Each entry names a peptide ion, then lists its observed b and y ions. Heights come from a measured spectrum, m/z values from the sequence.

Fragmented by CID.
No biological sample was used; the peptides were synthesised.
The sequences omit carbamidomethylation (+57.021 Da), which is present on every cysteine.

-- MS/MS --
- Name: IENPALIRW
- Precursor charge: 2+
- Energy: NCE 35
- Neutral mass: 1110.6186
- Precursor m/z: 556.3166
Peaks
(205.097,0.08) = y1
(243.134,0.46) = b2
(329.705,0.01) = y5²⁺
(357.177,0.37) = b3
(361.198,0.48) = y2
(378.232,0.03) = y6²⁺
(435.253,0.55) = y7²⁺
(454.230,0.19) = b4
(454.272,0.19) = b8²⁺
(474.282,0.28) = y3
(499.775,0.02) = y8²⁺
(525.267,0.10) = b5
(587.366,0.17) = y4
(638.351,0.19) = b6
(658.404,0.07) = y5
(751.435,0.23) = b7
(755.456,1.00) = y6
(869.499,0.92) = y7
(907.536,0.20) = b8
(998.542,0.04) = y8

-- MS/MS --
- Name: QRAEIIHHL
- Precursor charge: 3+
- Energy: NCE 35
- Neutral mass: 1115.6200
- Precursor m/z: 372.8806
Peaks
(132.102,0.07) = y1
(135.084,0.01) = y2²⁺
(143.087,0.01) = b2²⁺
(178.606,0.01) = b3²⁺
(203.614,0.07) = y3²⁺
(243.127,0.09) = b4²⁺
(260.156,0.39) = y4²⁺
(269.161,0.31) = y2
(285.167,0.02) = b2
(299.669,0.10) = b5²⁺
(316.698,0.31) = y5²⁺
(356.204,0.06) = b3
(356.211,0.06) = b6²⁺
(381.219,0.01) = y6²⁺
(406.220,0.79) = y3
(416.737,0.07) = y7²⁺
(424.741,0.08) = b7²⁺
(485.247,1.00) = b4
(493.270,0.49) = b8²⁺
(494.788,0.06) = y8²⁺
(519.304,0.55) = y4
(598.331,0.46) = b5
(632.388,0.08) = y5
(711.415,0.04) = b6
(761.430,0.01) = y6
(832.468,0.03) = y7
(848.474,0.05) = b7

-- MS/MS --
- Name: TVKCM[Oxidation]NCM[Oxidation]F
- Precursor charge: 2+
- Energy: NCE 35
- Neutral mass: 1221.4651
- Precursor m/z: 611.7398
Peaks
(201.123,0.14) = b2
(245.128,0.01) = b4²⁺
(313.122,0.13) = y2
(329.218,0.07) = b3
(375.667,0.01) = b6²⁺
(473.152,0.17) = y3
(489.249,0.07) = b4
(511.682,0.24) = y7²⁺
(529.200,0.35) = b8²⁺
(561.216,0.05) = y8²⁺
(587.195,0.17) = y4
(636.284,0.14) = b5
(734.231,0.05) = y5
(750.327,0.16) = b6
(894.261,0.75) = y6
(910.358,0.14) = b7
(1022.356,1.00) = y7
(1057.393,0.02) = b8
(1121.425,0.01) = y8

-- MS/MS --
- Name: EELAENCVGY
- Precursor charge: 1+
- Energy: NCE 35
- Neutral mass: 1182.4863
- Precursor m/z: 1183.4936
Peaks
(338.171,0.01) = y3
(372.177,0.03) = b3
(443.214,0.03) = b4
(498.202,0.08) = y4
(572.256,0.05) = b5
(612.245,0.24) = y5
(686.299,0.20) = b6
(741.287,0.15) = y6
(812.324,0.25) = y7
(846.330,0.29) = b7
(925.408,0.35) = y8
(945.398,1.00) = b8
(1002.420,0.37) = b9
(1054.451,0.01) = y9

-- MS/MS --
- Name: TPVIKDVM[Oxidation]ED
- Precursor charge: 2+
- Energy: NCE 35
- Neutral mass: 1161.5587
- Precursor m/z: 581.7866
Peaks
(199.108,0.12) = b2
(263.087,0.12) = y2
(270.181,0.01) = b5²⁺
(298.176,0.37) = b3
(377.229,0.01) = b7²⁺
(410.123,0.23) = y3
(411.260,0.28) = b4
(433.202,0.02) = y7²⁺
(450.747,0.16) = b8²⁺
(509.191,0.06) = y4
(515.268,1.00) = b9²⁺
(531.263,0.92) = y9²⁺
(539.355,0.11) = b5
(624.218,0.07) = y5
(654.382,0.08) = b6
(752.313,0.90) = y6
(753.451,0.53) = b7
(865.397,0.82) = y7
(900.486,0.62) = b8
(964.466,0.59) = y8
(1029.529,0.03) = b9
(1061.518,0.03) = y9

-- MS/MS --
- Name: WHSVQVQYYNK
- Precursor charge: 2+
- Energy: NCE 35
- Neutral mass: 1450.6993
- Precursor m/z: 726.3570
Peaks
(261.156,0.03) = y2
(324.146,0.47) = b2
(358.174,0.01) = y5²⁺
(369.190,0.01) = b6²⁺
(411.178,0.05) = b3
(424.219,0.05) = y3
(433.219,0.01) = b7²⁺
(510.246,0.02) = b4
(521.272,0.01) = y8²⁺
(564.788,0.01) = y9²⁺
(587.282,0.11) = y4
(596.283,0.01) = b9²⁺
(633.317,0.28) = y10²⁺
(638.305,0.07) = b5
(653.304,0.01) = b10²⁺
(715.341,0.09) = y5
(737.373,0.05) = b6
(814.409,0.09) = y6
(865.432,0.09) = b7
(942.468,0.15) = y7
(1028.495,0.08) = b8
(1041.536,0.18) = y8
(1128.568,1.00) = y9
(1191.558,0.07) = b9
(1265.627,0.01) = y10
(1305.601,0.03) = b10

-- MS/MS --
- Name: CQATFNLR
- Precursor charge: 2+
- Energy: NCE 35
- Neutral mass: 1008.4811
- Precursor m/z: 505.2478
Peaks
(175.119,0.12) = y1
(275.161,0.01) = y4²⁺
(288.203,0.10) = y2
(289.096,0.40) = b2
(360.134,0.24) = b3
(361.203,0.39) = y6²⁺
(402.246,0.15) = y3
(425.233,0.05) = y7²⁺
(461.181,0.16) = b4
(549.314,0.33) = y4
(608.250,0.04) = b5
(650.362,0.59) = y5
(721.399,1.00) = y6
(722.293,0.24) = b6
(835.377,0.13) = b7
(849.458,0.03) = y7

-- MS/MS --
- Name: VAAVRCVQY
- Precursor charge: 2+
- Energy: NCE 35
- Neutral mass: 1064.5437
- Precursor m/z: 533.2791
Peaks
(171.113,0.05) = b2
(182.081,0.13) = y1
(242.150,0.05) = b3
(249.163,0.02) = b5²⁺
(310.140,0.14) = y2
(329.179,0.01) = b6²⁺
(341.218,0.04) = b4
(363.174,0.01) = y5²⁺
(378.713,0.06) = b7²⁺
(409.208,0.01) = y3
(442.742,1.00) = b8²⁺
(448.226,0.17) = y7²⁺
(483.745,0.02) = y8²⁺
(497.319,0.07) = b5
(569.239,0.04) = y4
(657.350,0.03) = b6
(725.340,0.11) = y5
(756.419,0.37) = b7
(824.408,0.05) = y6
(884.477,0.25) = b8
(895.445,0.13) = y7
(966.483,0.01) = y8

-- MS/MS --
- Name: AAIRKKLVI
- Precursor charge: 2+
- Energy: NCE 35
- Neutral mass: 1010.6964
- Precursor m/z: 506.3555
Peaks
(231.170,0.08) = y2
(256.166,0.01) = b3
(334.732,0.06) = b6²⁺
(344.254,0.01) = y3
(378.776,0.01) = y6²⁺
(391.274,0.14) = b7²⁺
(412.267,0.04) = b4
(435.318,0.05) = y7²⁺
(440.808,1.00) = b8²⁺
(470.837,0.04) = y8²⁺
(472.349,0.04) = y4
(540.362,0.05) = b5
(600.444,0.02) = y5
(668.457,0.16) = b6
(756.545,0.01) = y6
(781.541,0.17) = b7
(869.629,0.02) = y7
(880.609,0.01) = b8
(940.667,0.01) = y8